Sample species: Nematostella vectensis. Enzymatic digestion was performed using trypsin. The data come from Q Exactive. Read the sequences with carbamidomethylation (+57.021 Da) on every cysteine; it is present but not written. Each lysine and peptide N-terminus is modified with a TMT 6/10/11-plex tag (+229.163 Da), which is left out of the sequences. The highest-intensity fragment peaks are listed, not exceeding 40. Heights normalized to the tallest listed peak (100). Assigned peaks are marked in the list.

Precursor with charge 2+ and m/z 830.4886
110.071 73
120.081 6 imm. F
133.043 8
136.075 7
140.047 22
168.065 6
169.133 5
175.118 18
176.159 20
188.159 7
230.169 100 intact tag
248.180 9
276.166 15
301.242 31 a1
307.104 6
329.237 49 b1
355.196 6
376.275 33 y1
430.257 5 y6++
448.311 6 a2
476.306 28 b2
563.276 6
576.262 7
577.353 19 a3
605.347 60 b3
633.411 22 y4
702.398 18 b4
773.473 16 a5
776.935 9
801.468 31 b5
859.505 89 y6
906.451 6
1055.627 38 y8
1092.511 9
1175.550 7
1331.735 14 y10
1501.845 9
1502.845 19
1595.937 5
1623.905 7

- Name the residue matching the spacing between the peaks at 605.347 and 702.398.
  Delta = 97.051; match: proline (P) (residue mass 97.053).

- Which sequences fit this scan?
  VFEPVPEGVTK 99%

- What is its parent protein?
  RNA helicase (NEMVEDRAFT_v1g121518, A7SKC5), residues 558 to 568.